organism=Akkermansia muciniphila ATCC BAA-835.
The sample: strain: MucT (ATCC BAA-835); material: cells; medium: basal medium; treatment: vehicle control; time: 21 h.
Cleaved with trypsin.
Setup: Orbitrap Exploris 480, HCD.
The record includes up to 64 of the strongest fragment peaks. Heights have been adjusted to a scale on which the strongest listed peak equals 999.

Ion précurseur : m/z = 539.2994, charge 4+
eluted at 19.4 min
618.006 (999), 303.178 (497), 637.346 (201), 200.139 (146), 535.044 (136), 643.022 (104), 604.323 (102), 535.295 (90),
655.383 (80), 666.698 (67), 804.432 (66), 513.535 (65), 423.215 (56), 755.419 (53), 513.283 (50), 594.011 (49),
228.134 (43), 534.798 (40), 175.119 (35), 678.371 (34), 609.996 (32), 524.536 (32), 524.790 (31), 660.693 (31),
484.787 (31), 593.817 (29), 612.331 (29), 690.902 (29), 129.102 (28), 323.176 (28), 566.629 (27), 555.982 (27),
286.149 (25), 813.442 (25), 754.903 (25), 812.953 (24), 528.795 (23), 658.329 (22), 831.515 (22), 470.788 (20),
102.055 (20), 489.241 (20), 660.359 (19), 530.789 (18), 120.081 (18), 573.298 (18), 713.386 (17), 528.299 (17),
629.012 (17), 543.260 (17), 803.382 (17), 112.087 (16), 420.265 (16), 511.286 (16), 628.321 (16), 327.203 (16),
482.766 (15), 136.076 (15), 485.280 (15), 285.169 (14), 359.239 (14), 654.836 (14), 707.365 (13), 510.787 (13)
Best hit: NIVLSRREVIEAERADQR
Certainty: 99%
Mods: none; Bonds covered: 11 of 17; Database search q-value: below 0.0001; Protein: 30S ribosomal protein S1 (Amuc_0247, B2UME1); Residues: 159-176; Measured neutral mass: 2153.168 Da; Residues whose order the peaks leave open: L4-R7, V9-E11, A15-D16
Peak identities:
- 102.055: immonium E
- 112.087: immonium R-NH3
- 175.119: y1
- 200.139: a2
- 228.134: b2
- 285.169: y2-H2O
- 286.149: y2-NH3
- 303.178: y2
- 323.176: y5 2+
- 327.203: b3
- 420.265: b7 2+
- 423.215: y7 2+
- 484.787: b8 2+
- 489.241: y4
- 510.787: y17 4+
- 534.798: prec-H2O 4+
- 535.044: prec-NH3 4+
- 535.295: prec-NH3 4+ M+1
- 555.982: b14 3+
- 593.817: y10 2+
- 609.996: y15 3+
- 618.006: b16 3+
- 628.321: y5-NH3
- 643.022: y16 3+
- 655.383: b11 2+
- 658.329: y11 2+
- 660.693: b17 3+
- 690.902: b12 2+
- 755.419: b13 2+